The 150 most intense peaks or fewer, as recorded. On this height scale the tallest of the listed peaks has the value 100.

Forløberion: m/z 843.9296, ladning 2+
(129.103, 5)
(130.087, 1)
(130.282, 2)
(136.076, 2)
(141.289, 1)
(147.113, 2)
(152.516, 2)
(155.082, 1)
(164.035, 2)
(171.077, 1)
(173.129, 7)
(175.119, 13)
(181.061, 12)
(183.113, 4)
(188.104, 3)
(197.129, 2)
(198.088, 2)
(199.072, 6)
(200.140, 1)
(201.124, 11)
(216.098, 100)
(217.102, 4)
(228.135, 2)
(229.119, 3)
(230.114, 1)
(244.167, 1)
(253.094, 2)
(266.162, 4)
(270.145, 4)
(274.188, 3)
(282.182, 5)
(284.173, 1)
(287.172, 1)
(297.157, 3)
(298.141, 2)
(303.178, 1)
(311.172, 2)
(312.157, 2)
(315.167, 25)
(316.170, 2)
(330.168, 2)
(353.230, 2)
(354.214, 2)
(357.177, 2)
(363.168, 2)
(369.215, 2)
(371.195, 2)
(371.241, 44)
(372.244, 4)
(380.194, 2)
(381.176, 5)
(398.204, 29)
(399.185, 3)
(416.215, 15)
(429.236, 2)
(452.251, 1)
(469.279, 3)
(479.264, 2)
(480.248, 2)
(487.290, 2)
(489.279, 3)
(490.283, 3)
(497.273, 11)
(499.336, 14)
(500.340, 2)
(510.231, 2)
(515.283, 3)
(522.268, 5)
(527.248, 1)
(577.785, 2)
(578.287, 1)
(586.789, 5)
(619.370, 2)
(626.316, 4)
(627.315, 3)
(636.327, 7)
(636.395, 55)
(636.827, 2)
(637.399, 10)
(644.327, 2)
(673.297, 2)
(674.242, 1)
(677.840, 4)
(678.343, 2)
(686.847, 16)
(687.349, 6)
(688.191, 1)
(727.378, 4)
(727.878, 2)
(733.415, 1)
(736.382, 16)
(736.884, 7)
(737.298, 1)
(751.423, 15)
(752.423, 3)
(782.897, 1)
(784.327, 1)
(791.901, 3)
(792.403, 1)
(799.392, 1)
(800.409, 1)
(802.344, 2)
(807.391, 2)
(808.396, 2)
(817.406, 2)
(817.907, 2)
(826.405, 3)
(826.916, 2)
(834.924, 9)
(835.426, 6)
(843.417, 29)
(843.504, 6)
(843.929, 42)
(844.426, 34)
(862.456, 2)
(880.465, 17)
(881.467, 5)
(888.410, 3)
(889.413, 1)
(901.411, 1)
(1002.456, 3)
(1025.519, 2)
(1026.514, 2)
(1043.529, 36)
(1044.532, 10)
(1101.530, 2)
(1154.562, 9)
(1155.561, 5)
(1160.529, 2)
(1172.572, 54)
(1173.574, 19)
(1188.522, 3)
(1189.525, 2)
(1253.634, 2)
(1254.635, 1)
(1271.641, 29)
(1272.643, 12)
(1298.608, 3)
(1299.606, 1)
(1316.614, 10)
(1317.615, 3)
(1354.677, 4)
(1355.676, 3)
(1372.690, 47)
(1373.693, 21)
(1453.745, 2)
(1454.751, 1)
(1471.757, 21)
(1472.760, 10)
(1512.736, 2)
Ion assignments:
  216.10 b2
  636.40 y5
  1172.57 y9
  1372.69 y11
  371.24 y3
  843.93 parent(2+)
  1043.53 y8
  844.43 parent(2+) iso1
  1271.64 y10
  398.20 b4-H2O
  315.17 b3
  1471.76 y12
  1373.69 y11 iso1
  1173.57 y9 iso1
  880.47 y7
  736.38 y12(2+)
  686.85 y11(2+)
  751.42 y6
  416.22 b4
  499.34 y4
  175.12 y1
  1272.64 y10 iso1
  497.27 b5-H2O
  201.12 internal VT
  1472.76 y12 iso1
  1044.53 y8 iso1
  1316.61 b11
  637.40 y5 iso1
  1154.56 y9-H2O
  834.92 parent-H2O(2+)
  173.13 internal VT-CO
  736.88 y12(2+) iso1
  636.33 y10(2+)
  199.07 b2-NH3
  835.43 parent-H2O(2+) iso1
  687.35 y11(2+) iso1
  586.79 y9(2+)
  522.27 y8(2+)
  1155.56 y9-H2O iso1
  881.47 y7 iso1
  727.38 y12-H2O(2+)
  266.16 internal HK
  217.10 b2 iso1
  372.24 y3 iso1
  677.84 y11-H2O(2+)
  1354.68 y11-H2O
  183.11 internal VT-H2O
  626.32 b6-H2O
  1317.62 b11 iso1
  1355.68 y11-H2O iso1
  229.12 internal VE
  297.16 b3-H2O
  188.10 a2
  515.28 b5
  791.90 y13-NH3(2+)
  399.19 b4-NH3
  1298.61 b11-H2O
  1188.52 b10
  627.32 b6-H2O iso1
  752.42 y6 iso1
  274.19 y2
  330.17 internal TVE
  1453.75 y12-H2O
  644.33 b6
  577.79 y9-H2O(2+)
  198.09 b2-H2O
  1253.63 y10-H2O
  678.34 y11-H2O(2+) iso1
  354.21 y3-NH3
  636.83 y10(2+) iso1
  1025.52 y8-H2O
  298.14 b3-NH3
  1160.53 a10
  429.24 internal VTVE
  1026.51 y8-H2O iso1
  487.29 a5
  228.14 internal QV
  253.09 internal DH
  136.08 immonium Y
  727.88 y12-H2O(2+) iso1
  500.34 y4 iso1
  862.46 y7-H2O
  312.16 internal TVE-H2O
  619.37 y5-NH3
  316.17 b3 iso1
  1512.74 b13
  197.13 internal PV
  510.23 internal EDHK
  1189.53 b10 iso1
  353.23 y3-H2O
  807.39 b7
  808.40 b7 iso1
  800.41 y13(2+)
  792.40 y13-NH3(2+) iso1
  287.17 a3
  1254.64 y10-H2O iso1
  1454.75 y12-H2O iso1
  1299.61 b11-H2O iso1
  200.14 internal QV-CO
  578.29 y9-H2O(2+) iso1
  733.42 y6-H2O
Shortlist: {"SQVTVEYEDHKPVR": "99%"}
Mods: none
Elemental formula: C73H115N21O25
Calculated mass: 1685.8373 Da
Precursor error: +4.4 ppm
Bonds covered: 13 of 13
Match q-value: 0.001
Observed mass: 1685.845 Da
Residues whose order the peaks leave open: none

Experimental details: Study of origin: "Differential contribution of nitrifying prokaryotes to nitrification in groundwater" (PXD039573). The sample: material: groundwater filter biomass (0.2 µm); setting: karstic carbonate rock aquifer groundwater; extract: phenol-chloroform protein extract, in-gel tryptic digest. Peptides were produced with trypsin as the protease. For these measurements the instrument was Q Exactive HF and fragmentation was done by HCD.